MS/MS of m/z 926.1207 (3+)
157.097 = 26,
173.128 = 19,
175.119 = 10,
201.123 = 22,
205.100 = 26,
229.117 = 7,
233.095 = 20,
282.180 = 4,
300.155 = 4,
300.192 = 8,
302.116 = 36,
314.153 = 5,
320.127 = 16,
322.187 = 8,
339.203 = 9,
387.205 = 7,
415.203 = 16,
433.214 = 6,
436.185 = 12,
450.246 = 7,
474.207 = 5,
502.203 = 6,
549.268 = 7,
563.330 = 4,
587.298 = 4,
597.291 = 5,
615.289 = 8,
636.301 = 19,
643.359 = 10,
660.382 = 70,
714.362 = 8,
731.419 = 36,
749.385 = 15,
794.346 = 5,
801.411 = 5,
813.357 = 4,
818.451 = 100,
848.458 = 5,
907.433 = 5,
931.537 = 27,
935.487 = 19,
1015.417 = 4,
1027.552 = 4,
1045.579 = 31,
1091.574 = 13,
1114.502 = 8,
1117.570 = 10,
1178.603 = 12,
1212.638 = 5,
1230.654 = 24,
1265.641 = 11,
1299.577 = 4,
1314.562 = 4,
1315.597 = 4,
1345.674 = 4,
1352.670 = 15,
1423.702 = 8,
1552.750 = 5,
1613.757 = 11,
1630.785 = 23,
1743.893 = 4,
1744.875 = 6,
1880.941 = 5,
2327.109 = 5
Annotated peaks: y1 = 175.12 | y2 = 322.19 | y3 = 450.25 | y4 = 563.33 | y5 = 660.38 | y6 = 731.42 | y7 = 818.45 | y8 = 931.54 | y9 = 1045.58 | y11 = 1230.65 | y12 = 1345.67 | y15 = 1630.79 | y17 = 1880.94 | b2 = 233.10 | b3 = 320.13 | b4 = 433.21 | b22 = 2327.11 | y5-NH3 = 643.36 | y11-H2O = 1212.64 | y15-NH3 = 1613.76 | b3-H2O = 302.12 | b4-H2O = 415.20 | a2 = 205.10 | int(SI-CO) = 173.13 | int(SI) = 201.12 | int(APL) = 282.18 | int(SIV) = 300.19 | int(PLQ) = 339.20 | int(SYNH) = 502.20
ID: TMSIVSYNHLGNNDGQNLSAPLQFR, probability 99%
Chemical formula: C119H186N36O39S | Backbone bonds with an ion: 16 of 24 | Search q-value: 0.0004

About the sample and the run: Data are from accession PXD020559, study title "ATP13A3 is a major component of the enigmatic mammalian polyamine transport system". The sample was obtained from Cricetulus griseus. The study asks why mutant Chinese hamster ovary cells (CHO-MG) take up less polyamine and resist the polyamine synthesis inhibitor MGBG. Label-free membrane proteomics compared four biological replicates each of wild-type CHO and CHO-MG cells, alongside genome sequencing and knockdown or complementation of ATP13A3. Conditions of this sample: strain: CHO cells; material: cells; extract: membrane fraction. Proteolysis: trypsin. The mass spectrometer used for acquisition was Q Exactive HF. Fragment peaks have been charge-reduced to 1+ wherever their charge could be determined.